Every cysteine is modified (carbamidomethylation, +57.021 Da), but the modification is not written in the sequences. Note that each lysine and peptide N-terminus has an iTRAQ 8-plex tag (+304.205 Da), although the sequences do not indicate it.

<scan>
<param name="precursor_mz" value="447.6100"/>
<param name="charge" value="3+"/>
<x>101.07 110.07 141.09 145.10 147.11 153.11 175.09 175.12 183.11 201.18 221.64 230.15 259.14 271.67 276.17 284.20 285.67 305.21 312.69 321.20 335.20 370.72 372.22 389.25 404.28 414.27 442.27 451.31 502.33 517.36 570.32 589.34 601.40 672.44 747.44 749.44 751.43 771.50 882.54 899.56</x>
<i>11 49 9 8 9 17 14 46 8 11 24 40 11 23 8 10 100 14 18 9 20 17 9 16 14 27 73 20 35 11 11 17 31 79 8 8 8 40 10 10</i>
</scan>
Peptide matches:
1. HQVAVILTR: high
Mods: only the fixed ones; Molecular formula: C53[13C]7H105N18[15N]O15; Precursor error: -12.0 ppm; Backbone bonds with an ion: 8 of 8; Organism: Phaeodactylum tricornutum; Order not fixed by the main ion series: none
Labelled peaks: immonium Q at 101.07 | immonium H at 110.07 | y1 at 175.12 | b1 2+ at 221.64 | y2-NH3 at 259.14 | y2 at 276.17 | AVI internal at 284.20 | b2 2+ at 285.67 | b3 2+ at 335.20 | b4 2+ at 370.72 | y3-NH3 at 372.22 | y3 at 389.25 | a1 at 414.27 | b1 at 442.27 | y4 at 502.33 | b2 at 570.32 | y5 at 601.40 | y6 at 672.44 | y7 at 771.50 | y8-NH3 at 882.54 | y8 at 899.56

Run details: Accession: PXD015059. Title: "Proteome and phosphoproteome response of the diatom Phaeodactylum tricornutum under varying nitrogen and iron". In terms of species, the sample is from Phaeodactylum tricornutum. Conditions of this sample: material: cells. The peptides come from proteins digested with trypsin. Instrument of acquisition: LTQ Orbitrap Velos.